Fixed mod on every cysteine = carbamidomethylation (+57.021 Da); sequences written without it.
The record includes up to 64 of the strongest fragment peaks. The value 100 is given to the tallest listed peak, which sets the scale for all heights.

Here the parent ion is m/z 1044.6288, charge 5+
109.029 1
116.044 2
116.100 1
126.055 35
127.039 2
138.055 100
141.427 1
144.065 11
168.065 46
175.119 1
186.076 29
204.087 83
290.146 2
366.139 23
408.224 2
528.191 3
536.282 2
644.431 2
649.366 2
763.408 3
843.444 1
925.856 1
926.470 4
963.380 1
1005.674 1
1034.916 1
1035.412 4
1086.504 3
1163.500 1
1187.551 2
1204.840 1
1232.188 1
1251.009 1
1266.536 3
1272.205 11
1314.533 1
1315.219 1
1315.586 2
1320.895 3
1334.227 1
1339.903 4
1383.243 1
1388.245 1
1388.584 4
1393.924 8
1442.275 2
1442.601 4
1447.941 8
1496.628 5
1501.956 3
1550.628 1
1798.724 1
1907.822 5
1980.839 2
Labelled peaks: -
Leading candidate: no peptide assigned

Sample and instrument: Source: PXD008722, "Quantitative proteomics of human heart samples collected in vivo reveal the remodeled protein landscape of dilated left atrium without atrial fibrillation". The sample material stems from Homo sapiens. Experimental condition: material: right atrium biopsy; clinical group: mitral valve regurgitation; fraction: 10. Proteins were digested with trypsin. MS2 spectra: HCD, acquired on Q Exactive.